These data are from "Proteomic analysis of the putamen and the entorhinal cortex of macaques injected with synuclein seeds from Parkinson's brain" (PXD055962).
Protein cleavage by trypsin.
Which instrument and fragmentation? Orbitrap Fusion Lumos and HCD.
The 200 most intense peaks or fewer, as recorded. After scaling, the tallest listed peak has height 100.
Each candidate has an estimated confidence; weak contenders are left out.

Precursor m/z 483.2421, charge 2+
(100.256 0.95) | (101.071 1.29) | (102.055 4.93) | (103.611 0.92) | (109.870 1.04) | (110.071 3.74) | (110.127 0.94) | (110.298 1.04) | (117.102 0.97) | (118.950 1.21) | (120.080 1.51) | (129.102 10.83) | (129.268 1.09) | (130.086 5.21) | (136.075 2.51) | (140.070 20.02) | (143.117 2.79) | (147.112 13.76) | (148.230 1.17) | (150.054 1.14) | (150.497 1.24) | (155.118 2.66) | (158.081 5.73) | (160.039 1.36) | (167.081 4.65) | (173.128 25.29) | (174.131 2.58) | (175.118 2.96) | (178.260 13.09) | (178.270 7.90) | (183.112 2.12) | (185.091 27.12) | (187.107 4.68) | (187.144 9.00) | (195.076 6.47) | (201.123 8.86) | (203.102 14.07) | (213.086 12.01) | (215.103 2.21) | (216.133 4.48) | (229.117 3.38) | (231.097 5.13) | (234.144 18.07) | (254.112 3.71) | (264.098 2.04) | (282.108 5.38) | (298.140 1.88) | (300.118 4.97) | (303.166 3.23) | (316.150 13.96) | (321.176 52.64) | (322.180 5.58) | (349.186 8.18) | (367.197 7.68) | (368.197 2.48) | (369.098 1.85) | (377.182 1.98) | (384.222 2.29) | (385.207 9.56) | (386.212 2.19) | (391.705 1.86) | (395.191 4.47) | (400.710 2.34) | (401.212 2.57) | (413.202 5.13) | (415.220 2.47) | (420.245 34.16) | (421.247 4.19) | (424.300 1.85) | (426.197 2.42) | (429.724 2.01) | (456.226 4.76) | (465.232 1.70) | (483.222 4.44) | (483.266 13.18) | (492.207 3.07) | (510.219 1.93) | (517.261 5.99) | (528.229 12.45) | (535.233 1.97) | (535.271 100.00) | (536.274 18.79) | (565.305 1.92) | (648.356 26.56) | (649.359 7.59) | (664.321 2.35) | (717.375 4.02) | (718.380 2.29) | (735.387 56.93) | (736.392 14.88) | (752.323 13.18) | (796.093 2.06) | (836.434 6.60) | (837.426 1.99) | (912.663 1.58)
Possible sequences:
1. ETSLDVSSK (confident, 99%)
Modifications: none
Elemental formula: C39H68N10O18
Theoretical neutral mass: 964.4713 Da
Mass error: -1.7 ppm
Explained intensity: 68%
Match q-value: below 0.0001
Protein: Microtubule associated protein 1A (MAP1A, A0A096NSP2)
Location: 1207-1215
Precursor neutral mass: 964.470 Da
Order taken from the database: none
Interpreted peaks: y1 +K = 147.112, y2 +S = 234.144, y3 +S = 321.176, y4 +V = 420.245, y5 +D = 535.271, y6 +L = 648.356, y7 +S = 735.387, y8 +T = 836.434, b2 +ET = 231.097, y1-H2O = 129.102, y1-NH3 = 130.086, y2-H2O = 216.133, y3-H2O = 303.166, y5-H2O = 517.261, y7-H2O = 717.375, b2-H2O = 213.086, b3-H2O = 300.118, b4-H2O = 413.202, b5-H2O = 528.229, a1 = 102.055, a2 = 203.102, internal SL-CO = 173.128, internal SL-H2O = 183.112, internal VS = 187.107, internal SL = 201.123, internal DV = 215.103, internal LD = 229.117, internal SLD-H2O = 298.140, internal SLD = 316.150, internal SLDV = 415.220, internal SL-CO 13C = 174.131, y3 13C = 322.180, y4 13C = 421.247, y5 13C = 536.274, y6 13C = 649.359, y7-H2O 13C = 718.380, y7 13C = 736.392